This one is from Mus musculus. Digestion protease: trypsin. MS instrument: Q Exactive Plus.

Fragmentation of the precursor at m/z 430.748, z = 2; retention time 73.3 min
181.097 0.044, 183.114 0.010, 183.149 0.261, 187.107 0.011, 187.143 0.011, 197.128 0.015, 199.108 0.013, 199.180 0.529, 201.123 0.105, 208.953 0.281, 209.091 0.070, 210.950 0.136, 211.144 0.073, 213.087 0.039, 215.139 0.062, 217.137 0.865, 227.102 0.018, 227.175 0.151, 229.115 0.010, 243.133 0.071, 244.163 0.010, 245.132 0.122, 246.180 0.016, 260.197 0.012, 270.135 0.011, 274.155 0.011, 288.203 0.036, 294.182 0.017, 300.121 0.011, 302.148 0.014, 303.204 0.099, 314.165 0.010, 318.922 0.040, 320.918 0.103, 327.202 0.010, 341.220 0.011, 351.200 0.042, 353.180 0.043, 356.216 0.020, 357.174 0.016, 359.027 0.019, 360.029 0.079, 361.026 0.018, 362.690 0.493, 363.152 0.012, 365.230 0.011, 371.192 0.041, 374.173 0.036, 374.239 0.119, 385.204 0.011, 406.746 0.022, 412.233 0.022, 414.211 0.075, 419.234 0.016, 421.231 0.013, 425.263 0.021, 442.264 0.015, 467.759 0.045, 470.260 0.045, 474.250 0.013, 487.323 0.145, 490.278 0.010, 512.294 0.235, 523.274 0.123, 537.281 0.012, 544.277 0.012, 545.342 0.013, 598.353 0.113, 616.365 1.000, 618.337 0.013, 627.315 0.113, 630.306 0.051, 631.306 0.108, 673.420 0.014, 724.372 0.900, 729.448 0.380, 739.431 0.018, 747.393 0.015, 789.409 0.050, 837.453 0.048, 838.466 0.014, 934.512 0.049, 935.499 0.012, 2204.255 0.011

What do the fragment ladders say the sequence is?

The 2+ precursor ion, m/z 430.748, has neutral mass 859.481 Da.

y ions: C-terminus first, starting mass water plus a proton (19.018):
y2 246.180: +227.162 = possibly K + V
y3 303.204: +57.024 = G
y4 374.239: +71.035 = A
y5 487.323: +113.084 = L/I
y6 616.365: +129.042 = E
y7 729.448: +113.083 = L/I
MH+ - last y ion: 131.04 = M

In the b series, reading runs from the N-terminus and begins at a proton (1.007):
b2 245.132: +244.125 = possibly F + P, or L/I + M
b3 374.173: +129.041 = E

Combined: MLELAG{227.162}. These steps give only the mass of each gap. L stands for leucine or isoleucine, which have the same mass.

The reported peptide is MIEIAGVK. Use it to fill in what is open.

- VK: calculated 227.163, observed 227.162
The peptide's calculated mass is 859.484 Da.

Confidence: 99%
Ion assignments:
  217.137 a2
  244.163 y5^2+
  245.132 b2
  246.180 y2
  303.204 y3
  341.220 int IAGV
  356.216 int IEI
  365.230 y7^2+
  371.192 int EIAG
  374.173 b3
  374.239 y4
  487.323 y5
  598.353 y6-H2O
  616.365 y6
  729.448 y7